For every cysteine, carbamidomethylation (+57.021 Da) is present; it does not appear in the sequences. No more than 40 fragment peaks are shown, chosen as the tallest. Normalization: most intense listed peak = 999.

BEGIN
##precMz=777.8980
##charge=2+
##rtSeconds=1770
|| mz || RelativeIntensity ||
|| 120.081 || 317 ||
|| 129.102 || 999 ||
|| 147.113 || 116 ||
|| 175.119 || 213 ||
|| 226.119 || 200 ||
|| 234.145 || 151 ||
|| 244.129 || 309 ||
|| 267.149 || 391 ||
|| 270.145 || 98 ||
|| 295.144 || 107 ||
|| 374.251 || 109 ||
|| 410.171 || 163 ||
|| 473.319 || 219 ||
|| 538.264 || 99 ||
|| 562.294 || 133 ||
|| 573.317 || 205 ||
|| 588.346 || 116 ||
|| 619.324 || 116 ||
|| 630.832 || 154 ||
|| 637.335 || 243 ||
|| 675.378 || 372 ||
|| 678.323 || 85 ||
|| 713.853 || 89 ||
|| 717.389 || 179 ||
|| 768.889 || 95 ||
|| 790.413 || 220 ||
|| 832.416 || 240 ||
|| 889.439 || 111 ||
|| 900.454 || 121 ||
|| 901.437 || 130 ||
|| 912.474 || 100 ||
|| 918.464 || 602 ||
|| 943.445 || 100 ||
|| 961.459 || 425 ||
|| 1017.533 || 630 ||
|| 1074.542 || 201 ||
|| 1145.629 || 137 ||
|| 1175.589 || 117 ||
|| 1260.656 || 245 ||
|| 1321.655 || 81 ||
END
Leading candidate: FFDKVQDLGRDSK
How sure: 0.99
Alternatives: none
PTMs: none
Calculated mass: 1553.7838 Da
Precursor error: -1.5 ppm
Backbone bonds with an ion: 9 of 12
From protein: Adhesion G protein-coupled receptor E5 (ADGRE5, P48960)
Position in protein: 278-290
Protein's organism: Homo sapiens
Precursor neutral mass: 1553.781 Da
Ion assignments:
  120.081 immonium F
  129.102 y1-H2O
  147.113 y1
  234.145 y2
  244.129 int(DK)
  267.149 a2
  295.144 b2
  410.171 b3
  538.264 b4
  562.294 y5
  573.317 y10++
  619.324 b5-H2O
  630.832 y11++
  637.335 b5
  675.378 y6
  768.889 precursor-H2O++
  790.413 y7
  900.454 y8-H2O
  901.437 y8-NH3
  918.464 y8
  1017.533 y9
  1145.629 y10
  1260.656 y11
  1321.655 b11

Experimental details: The sample was obtained from Homo sapiens. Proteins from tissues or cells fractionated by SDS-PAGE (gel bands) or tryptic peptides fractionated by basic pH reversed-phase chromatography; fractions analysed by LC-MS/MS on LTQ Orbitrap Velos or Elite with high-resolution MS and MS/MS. Digestion enzyme: trypsin. Tandem mass spectra were obtained by HCD.